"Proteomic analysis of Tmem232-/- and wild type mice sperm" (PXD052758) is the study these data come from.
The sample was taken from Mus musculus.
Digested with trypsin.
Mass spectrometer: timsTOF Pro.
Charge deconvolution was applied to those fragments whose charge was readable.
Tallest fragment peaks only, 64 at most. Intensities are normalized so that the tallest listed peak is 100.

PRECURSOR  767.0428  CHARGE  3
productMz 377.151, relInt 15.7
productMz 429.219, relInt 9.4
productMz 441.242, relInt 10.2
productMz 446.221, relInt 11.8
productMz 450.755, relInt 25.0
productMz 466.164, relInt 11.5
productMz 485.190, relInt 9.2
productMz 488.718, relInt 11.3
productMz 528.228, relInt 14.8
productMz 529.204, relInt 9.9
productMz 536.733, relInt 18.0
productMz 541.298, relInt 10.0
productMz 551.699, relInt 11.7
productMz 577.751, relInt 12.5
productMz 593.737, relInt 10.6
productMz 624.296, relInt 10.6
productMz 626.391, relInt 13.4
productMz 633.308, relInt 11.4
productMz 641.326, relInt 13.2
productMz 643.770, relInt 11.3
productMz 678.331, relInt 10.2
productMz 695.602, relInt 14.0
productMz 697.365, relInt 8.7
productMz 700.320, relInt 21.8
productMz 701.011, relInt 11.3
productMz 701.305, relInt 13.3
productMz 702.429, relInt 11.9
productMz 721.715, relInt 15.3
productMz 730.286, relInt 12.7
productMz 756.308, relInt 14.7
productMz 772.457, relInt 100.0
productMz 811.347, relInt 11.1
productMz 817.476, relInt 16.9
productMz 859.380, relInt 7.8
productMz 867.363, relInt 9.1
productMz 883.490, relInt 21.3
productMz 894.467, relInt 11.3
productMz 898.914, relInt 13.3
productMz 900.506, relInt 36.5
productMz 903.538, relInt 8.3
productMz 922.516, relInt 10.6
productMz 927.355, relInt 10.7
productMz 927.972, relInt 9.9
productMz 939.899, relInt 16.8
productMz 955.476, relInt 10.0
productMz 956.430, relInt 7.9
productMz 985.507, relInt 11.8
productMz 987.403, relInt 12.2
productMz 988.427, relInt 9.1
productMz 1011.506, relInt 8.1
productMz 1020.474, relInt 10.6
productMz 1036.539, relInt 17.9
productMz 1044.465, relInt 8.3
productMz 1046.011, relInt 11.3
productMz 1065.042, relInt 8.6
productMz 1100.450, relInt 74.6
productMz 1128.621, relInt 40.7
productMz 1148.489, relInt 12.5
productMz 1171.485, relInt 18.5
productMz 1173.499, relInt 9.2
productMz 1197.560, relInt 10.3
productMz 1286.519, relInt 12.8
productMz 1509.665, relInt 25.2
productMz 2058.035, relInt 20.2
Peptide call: GDASDFHEQIADLQAQIAELK
Reliability: 0.90
Molecular formula: C99H155N27O36
Precursor error: -2.7 ppm
Cleavages seen: 7 of 20
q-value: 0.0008
Peptide ends: one end was not made by the enzyme
Order not shown by the fragments: G1-H7, E8-I10, A15-E19, L20-K21
Labelled peaks: 441.242 = int(LQAQ) | 450.755 = y8++ | 485.190 = b9-H2O++ | 529.204 = int(DFHE) | 577.751 = b11-NH3++ | 643.770 = b12++ | 700.320 = b13++ | 730.286 = b7 | 772.457 = y7 | 883.490 = y8-NH3 | 900.506 = y8 | 1020.474 = b19++ | 1100.450 = b10 | 1128.621 = y10 | 1171.485 = b11 | 1286.519 = b12 | 1509.665 = b14-H2O